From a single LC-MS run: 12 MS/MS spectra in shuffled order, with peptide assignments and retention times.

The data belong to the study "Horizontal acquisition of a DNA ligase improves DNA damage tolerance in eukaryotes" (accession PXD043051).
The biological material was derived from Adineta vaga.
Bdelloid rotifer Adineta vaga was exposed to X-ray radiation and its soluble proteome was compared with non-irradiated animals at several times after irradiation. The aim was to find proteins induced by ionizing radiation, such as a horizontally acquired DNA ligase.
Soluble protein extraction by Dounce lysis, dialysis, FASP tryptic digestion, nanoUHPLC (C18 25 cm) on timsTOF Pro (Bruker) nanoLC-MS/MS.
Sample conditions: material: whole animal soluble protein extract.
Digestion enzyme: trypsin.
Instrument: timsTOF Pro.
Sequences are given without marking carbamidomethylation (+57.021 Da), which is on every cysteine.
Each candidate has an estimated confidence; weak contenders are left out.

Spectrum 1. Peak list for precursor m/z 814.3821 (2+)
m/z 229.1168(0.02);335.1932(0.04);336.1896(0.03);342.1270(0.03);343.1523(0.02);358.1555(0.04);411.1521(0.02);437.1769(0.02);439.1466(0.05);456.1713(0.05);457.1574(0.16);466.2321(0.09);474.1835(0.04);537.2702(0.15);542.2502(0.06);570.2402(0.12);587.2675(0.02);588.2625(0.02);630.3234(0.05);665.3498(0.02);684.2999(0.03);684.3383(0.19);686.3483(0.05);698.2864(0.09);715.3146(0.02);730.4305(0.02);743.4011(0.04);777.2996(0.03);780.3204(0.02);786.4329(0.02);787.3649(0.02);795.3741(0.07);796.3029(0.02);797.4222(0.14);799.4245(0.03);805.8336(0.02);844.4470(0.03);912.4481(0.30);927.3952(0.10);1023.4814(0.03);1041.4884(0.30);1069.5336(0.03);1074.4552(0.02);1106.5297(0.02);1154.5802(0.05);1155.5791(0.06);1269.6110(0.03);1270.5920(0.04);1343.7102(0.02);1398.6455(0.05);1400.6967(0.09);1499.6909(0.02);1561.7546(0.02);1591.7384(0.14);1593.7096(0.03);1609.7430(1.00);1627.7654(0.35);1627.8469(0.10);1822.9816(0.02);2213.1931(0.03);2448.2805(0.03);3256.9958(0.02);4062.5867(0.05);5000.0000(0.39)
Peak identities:
335.1932  y3
342.1270  b3-17
466.2321  y4
537.2702  y5
684.3383  y6
797.4222  y7
912.4481  y8
927.3952  b8-17
1074.4552  b9-17
1269.6110  y11
1398.6455  y12
1499.6909  y13
Call: QTEELDDIFAMSTK
Conf.: 99%
tR = 76.8 min

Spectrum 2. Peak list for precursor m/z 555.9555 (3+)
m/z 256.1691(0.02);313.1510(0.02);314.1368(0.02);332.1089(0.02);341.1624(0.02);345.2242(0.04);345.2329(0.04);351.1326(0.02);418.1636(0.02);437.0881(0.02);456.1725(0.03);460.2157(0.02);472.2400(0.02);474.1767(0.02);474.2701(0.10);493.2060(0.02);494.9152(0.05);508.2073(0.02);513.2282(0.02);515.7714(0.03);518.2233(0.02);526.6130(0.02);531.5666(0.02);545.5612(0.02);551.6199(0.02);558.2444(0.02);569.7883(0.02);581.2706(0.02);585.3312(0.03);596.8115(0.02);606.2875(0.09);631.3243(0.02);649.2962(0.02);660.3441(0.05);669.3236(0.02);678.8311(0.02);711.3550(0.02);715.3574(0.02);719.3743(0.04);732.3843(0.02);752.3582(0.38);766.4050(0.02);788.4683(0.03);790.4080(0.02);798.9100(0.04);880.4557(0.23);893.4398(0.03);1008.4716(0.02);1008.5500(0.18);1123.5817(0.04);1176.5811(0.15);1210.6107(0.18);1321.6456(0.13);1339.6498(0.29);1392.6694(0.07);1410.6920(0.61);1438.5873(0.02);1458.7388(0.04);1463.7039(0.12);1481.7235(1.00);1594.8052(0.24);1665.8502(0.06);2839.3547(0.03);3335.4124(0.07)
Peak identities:
256.1691  b3
332.1089  ESD internal
345.2242  y3
474.2701  y4
596.8115  y10-18^2
752.3582  y6
880.4557  y7
1008.5500  y8
1123.5817  y9
1210.6107  y10
1321.6456  b12
1339.6498  y11
1392.6694  y12-18
1410.6920  y12
1463.7039  y13-18
1481.7235  y13
1594.8052  y14
1665.8502  precursor
Call: ALAAESDKKYDEVAR
Conf.: 99%
tR = 17.2 min

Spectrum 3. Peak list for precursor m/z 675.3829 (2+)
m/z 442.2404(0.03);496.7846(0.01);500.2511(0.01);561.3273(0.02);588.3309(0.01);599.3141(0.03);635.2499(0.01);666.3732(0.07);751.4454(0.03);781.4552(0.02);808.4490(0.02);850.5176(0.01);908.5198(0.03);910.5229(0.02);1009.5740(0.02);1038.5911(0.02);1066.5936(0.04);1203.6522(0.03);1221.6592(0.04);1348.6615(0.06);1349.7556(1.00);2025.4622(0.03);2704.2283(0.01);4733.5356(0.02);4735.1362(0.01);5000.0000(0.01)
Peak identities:
442.2404  y4
500.2511  b4
561.3273  y10^2
599.3141  b5
666.3732  precursor-18^2
751.4454  y7
850.5176  y8
908.5198  b8
1009.5740  b9
1038.5911  a10
1066.5936  b10
1203.6522  b11
1349.7556  precursor
Call: IDRDVPLVTGHK
Conf.: 99%
tR = 22.7 min

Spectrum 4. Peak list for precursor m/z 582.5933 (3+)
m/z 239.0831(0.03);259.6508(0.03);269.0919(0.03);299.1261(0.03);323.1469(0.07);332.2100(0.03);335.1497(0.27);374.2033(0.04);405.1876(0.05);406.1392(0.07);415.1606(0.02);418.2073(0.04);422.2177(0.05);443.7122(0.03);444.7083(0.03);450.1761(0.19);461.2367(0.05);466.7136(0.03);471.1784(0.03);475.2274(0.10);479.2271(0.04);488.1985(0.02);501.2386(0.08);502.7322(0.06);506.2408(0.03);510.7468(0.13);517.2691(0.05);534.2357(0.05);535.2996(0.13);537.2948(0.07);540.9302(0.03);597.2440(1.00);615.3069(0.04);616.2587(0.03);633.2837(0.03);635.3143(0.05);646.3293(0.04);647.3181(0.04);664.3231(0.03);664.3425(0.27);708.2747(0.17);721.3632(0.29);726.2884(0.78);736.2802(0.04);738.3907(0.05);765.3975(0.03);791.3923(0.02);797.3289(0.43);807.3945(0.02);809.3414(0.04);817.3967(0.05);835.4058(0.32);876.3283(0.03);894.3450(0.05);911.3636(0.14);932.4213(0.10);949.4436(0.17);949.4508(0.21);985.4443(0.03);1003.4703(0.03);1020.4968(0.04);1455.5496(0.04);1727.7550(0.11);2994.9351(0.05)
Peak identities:
299.1261  y4^2
323.1469  b3
335.1497  y2
405.1876  b4-17
415.1606  EGNN internal
418.2073  b8^2
422.2177  b4
450.1761  y3
466.7136  b9-17^2
475.2274  b9^2
510.7468  b10^2
535.2996  b5
597.2440  y4
646.3293  b6-18
647.3181  b6-17
664.3425  b6
708.2747  y5-18
721.3632  b7
726.2884  y5
797.3289  y6
817.3967  b8-18
835.4058  b8
894.3450  y7-17
911.3636  y7
932.4213  b9-17
949.4508  b9
Call: NAHVLEGNNAEFDCR
Conf.: 99%
tR = 26.6 min

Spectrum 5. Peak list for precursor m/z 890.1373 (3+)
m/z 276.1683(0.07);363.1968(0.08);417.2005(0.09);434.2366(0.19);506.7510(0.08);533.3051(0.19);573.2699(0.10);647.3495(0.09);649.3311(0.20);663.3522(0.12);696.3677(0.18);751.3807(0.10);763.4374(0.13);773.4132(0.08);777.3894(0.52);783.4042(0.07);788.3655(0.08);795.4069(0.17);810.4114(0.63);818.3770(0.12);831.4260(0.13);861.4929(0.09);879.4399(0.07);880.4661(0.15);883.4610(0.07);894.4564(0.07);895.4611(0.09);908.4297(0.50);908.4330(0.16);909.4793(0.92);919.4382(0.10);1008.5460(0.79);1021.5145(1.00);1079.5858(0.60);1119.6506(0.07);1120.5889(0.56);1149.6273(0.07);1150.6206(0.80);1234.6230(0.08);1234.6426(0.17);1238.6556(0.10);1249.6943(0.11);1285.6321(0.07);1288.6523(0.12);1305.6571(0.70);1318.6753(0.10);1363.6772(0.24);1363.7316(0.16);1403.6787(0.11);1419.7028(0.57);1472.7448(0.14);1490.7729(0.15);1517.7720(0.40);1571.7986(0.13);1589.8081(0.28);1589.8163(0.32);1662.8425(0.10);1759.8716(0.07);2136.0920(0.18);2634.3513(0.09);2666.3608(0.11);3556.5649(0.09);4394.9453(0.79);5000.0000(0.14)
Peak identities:
276.1683  y2
363.1968  y3
434.2366  y4
533.3051  y5
649.3311  b6
696.3677  y6
751.3807  b15-17^2
777.3894  b7
795.4069  b16^2
810.4114  y7
880.4661  b18^2
908.4297  b8
909.4793  y8
1008.5460  y9
1021.5145  b9
1079.5858  y10
1120.5889  b10
1150.6206  y11
1234.6230  b11
1249.6943  y12
1305.6571  b12
1363.7316  y14
1419.7028  b14
1571.7986  b16-18
1589.8081  b16
2136.0920  b21
Call: HTPELAQMIVNAGGVAAVVNYVASTR
Conf.: 99%
tR = 94.4 min

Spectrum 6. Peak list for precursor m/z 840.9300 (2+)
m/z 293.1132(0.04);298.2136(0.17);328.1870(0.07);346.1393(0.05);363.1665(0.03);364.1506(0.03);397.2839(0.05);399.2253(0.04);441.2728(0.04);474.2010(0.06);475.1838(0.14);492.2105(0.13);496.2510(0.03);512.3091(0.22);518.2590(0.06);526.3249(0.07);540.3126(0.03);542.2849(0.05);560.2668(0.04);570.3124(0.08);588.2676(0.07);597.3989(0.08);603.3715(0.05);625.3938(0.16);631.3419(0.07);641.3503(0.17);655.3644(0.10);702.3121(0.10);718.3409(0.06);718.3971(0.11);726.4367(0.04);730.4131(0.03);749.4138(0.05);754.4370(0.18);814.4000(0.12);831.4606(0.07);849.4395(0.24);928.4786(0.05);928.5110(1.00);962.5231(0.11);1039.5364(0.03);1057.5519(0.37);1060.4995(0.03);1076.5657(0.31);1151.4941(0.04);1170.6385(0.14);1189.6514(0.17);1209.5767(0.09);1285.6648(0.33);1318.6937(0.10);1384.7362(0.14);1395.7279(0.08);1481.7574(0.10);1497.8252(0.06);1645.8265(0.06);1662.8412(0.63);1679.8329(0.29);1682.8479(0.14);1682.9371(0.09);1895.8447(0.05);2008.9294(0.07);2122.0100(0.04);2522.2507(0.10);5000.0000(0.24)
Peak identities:
346.1393  b3-17
363.1665  b3
364.1506  AYE internal
474.2010  b4-18
475.1838  b4-17
492.2105  b4
588.2676  b5-17
603.3715  y5
702.3121  b6-17
718.3971  y6
849.4395  y7
962.5231  y8
1076.5657  y9
1189.6514  y10
1318.6937  y11
1481.7574  y12
Call: QAYEINLMDELTLK
Conf.: 99%
tR = 81.8 min

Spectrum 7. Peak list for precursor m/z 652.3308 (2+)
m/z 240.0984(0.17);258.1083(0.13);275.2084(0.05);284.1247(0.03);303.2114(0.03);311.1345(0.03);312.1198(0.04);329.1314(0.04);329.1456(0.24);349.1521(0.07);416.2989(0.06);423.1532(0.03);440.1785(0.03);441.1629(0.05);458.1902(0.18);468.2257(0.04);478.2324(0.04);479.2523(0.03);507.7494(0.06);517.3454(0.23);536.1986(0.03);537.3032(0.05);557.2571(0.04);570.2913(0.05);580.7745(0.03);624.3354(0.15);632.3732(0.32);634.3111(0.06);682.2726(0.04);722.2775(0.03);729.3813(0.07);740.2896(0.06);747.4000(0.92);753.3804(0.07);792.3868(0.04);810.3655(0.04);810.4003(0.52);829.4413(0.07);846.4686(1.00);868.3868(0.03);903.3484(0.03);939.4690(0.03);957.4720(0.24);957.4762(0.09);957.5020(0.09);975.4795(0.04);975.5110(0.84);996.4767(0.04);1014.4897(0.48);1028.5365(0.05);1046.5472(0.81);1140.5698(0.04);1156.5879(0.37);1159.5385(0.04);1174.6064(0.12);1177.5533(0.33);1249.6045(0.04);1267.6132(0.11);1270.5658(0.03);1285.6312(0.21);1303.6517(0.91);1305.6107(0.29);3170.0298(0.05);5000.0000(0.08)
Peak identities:
240.0984  b2-18
258.1083  b2
303.2114  y2
311.1345  b3-18
312.1198  b3-17
329.1456  b3
416.2989  y3
440.1785  b4-18
441.1629  b4-17
458.1902  b4
479.2523  y8-18^2
517.3454  y4
557.2571  b5
632.3732  y5
747.4000  y6
829.4413  y7-17
846.4686  y7
957.5020  y8-18
975.5110  y8
1028.5365  y9-18
1046.5472  y9
1156.5879  y10-18
1174.6064  y10
1303.6517  precursor
Call: (+42.01)-SQAEVDDTLKR
Conf.: 99%
tR = 30.4 min

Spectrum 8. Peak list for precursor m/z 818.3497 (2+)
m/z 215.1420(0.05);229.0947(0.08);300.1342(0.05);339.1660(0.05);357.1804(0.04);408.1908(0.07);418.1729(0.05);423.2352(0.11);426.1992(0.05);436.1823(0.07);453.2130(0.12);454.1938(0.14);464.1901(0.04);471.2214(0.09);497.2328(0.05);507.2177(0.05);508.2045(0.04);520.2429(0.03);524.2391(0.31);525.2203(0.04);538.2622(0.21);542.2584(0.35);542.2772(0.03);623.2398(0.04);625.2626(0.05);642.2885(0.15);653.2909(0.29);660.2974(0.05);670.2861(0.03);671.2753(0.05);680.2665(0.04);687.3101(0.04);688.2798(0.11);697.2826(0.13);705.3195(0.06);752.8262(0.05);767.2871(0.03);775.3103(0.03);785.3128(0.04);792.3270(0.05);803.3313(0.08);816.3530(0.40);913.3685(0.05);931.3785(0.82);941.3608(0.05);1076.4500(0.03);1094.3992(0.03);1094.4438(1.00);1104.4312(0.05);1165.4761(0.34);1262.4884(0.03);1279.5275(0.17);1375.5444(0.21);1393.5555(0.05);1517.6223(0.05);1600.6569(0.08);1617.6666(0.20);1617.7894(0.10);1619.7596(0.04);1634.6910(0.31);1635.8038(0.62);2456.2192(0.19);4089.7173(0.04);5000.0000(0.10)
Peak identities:
215.1420  a2
229.0947  NN internal
339.1660  b3-18
357.1804  b3
423.2352  y3
453.2130  b4-18
454.1938  b4-17
471.2214  b4
524.2391  b5-18
538.2622  y4
542.2584  b5
653.2909  y5
687.3101  b6-18
688.2798  y11-18^2
697.2826  y11^2
705.3195  b6
803.3313  b7-17
816.3530  y6
913.3685  y7-18
931.3785  y7
1094.4438  y8
1165.4761  y9
1262.4884  y10-17
1279.5275  y10
1375.5444  y11-18
1393.5555  y11
Call: EINNAYDYDDFTR
Conf.: 99%
tR = 48.8 min

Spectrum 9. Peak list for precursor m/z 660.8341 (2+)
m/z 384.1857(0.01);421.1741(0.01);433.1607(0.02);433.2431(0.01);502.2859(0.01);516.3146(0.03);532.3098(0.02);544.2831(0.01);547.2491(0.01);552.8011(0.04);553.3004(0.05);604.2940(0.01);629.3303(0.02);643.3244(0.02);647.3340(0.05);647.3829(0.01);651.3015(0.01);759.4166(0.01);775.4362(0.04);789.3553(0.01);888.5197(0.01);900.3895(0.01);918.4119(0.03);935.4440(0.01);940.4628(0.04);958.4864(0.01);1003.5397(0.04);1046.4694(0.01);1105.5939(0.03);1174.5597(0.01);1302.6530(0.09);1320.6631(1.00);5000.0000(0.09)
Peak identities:
433.1607  b4
532.3098  y4
544.2831  y9-17^2
552.8011  y9^2
553.3004  y9^2+i
629.3303  y5-18
647.3340  y5
775.4362  y6
789.3553  b7
888.5197  y7
900.3895  b8-18
918.4119  b8
1003.5397  y8
1046.4694  b9
1174.5597  b10
1320.6631  precursor
Call: SETDLKDEQKK
Conf.: 99%
tR = 1.8 min

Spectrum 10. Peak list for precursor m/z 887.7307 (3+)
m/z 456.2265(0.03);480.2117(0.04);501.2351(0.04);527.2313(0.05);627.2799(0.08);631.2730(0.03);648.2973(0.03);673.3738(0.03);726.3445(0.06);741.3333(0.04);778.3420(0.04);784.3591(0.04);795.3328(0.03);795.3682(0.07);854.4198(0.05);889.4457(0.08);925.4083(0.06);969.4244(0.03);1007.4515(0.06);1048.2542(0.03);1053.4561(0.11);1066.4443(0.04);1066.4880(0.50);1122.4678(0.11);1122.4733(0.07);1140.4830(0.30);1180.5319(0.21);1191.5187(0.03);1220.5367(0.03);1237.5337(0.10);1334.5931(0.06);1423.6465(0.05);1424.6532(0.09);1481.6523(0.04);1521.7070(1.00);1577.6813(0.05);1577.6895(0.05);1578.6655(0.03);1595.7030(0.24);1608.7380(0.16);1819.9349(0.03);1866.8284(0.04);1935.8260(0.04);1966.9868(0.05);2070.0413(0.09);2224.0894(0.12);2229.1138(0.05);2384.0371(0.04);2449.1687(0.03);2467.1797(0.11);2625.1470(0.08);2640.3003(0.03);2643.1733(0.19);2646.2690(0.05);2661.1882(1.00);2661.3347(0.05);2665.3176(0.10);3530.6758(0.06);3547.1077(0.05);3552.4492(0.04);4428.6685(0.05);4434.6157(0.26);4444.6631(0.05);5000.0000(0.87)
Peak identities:
456.2265  PPFN internal
480.2117  y4
501.2351  b4
527.2313  b8^2
627.2799  y5
631.2730  b5-17
648.2973  b5
726.3445  y6
741.3333  b12^2
778.3420  b6-17
795.3682  b6
854.4198  y7
925.4083  y16-17^2
969.4244  y8
1007.4515  y17^2
1053.4561  b8
1066.4880  y9
1122.4733  b9-18
1140.4830  b9
1180.5319  y10
1237.5337  b10
1334.5931  b11
1424.6532  y12
1481.6523  b12
1521.7070  y13
1577.6895  b13-18
1578.6655  b13-17
1595.7030  b13
1608.7380  y14
1866.8284  y16
1935.8260  b16
2384.0371  b20
2661.1882  precursor
Call: QKDEFFEESPPFNPDQVFSDMK
Conf.: 99%
tR = 82.1 min

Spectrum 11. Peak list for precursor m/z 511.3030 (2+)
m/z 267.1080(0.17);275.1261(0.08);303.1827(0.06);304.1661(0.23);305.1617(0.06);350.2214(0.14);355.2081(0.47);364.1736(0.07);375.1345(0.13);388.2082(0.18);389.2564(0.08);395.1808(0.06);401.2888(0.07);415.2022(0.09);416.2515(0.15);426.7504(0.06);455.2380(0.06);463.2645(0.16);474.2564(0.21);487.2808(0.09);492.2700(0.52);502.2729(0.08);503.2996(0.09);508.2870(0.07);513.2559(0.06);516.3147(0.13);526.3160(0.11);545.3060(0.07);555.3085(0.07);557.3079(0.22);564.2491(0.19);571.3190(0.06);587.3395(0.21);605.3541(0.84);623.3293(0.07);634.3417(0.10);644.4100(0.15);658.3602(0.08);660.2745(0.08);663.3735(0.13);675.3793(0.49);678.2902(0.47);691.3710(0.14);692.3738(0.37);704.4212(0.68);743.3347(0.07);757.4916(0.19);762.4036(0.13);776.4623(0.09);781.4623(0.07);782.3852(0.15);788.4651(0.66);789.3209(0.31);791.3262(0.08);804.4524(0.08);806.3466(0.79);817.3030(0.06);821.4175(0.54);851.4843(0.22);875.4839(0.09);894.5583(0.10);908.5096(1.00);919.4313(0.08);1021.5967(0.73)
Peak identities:
303.1827  y5^2
304.1661  GFV internal
350.2214  VLH internal
355.2081  y3
388.2082  LHH internal
474.2564  y4-18
487.2808  VLHH internal
492.2700  y4
605.3541  y5
704.4212  y6
776.4623  a7
804.4524  b7
851.4843  y7
875.4839  b8
908.5096  y8
1021.5967  precursor
Call: LGFVLHHAK
Conf.: 99%
tR = 13.8 min

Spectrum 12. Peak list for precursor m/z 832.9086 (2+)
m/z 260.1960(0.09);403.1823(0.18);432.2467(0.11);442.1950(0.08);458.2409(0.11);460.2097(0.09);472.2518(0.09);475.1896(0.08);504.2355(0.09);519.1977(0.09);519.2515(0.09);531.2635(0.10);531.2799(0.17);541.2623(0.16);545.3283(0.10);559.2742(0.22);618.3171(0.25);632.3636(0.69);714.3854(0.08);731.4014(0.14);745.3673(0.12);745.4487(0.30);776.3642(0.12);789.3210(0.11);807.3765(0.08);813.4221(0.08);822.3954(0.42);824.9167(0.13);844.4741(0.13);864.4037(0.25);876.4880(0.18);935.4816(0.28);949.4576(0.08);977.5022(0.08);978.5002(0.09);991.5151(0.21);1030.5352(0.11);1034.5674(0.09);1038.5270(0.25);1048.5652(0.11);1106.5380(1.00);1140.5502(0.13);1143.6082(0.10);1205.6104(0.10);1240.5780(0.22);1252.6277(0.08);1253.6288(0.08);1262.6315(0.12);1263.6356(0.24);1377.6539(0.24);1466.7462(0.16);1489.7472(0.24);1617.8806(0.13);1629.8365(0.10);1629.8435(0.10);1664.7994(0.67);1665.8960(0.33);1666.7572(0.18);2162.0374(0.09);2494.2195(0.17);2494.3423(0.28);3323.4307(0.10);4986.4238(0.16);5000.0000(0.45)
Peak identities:
260.1960  y2
403.1823  b4
432.2467  y4
442.1950  b5-18
460.2097  b5
475.1896  DDMI internal
531.2799  a6
541.2623  b6-18
545.3283  y5
559.2742  b6
632.3636  y6
745.4487  y7
789.3210  b8
876.4880  y8
991.5151  y9
1106.5380  y10
1205.6104  y11
1262.6315  y12
1377.6539  y13
1664.7994  precursor
Call: SSIDGVDDMISLGDLK
Conf.: 99%
tR = 78.5 min